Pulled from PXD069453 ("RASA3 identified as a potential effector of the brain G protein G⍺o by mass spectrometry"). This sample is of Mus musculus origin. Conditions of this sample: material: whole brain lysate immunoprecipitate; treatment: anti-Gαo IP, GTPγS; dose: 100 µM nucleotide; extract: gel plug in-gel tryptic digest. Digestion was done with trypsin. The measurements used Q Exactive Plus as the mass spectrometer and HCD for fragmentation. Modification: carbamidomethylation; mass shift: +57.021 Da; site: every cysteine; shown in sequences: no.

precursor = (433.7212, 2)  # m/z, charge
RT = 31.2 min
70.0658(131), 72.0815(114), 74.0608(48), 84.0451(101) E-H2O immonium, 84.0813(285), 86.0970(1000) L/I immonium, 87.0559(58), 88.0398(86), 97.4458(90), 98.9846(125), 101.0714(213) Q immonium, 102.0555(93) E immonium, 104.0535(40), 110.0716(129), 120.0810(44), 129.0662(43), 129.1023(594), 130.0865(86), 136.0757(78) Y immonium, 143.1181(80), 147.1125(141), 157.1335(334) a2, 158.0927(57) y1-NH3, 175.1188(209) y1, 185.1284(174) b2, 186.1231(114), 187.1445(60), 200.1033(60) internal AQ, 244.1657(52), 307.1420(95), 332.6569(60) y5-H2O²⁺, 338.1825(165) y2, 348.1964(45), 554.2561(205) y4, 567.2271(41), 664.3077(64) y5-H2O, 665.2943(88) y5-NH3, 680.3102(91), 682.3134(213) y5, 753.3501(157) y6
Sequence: LAQSEYR
Posterior probability: 0.99
Monoisotopic mass: 865.4294 Da | Backbone bonds with an ion: 5 of 6 | Residues whose order the peaks leave open: S4-E5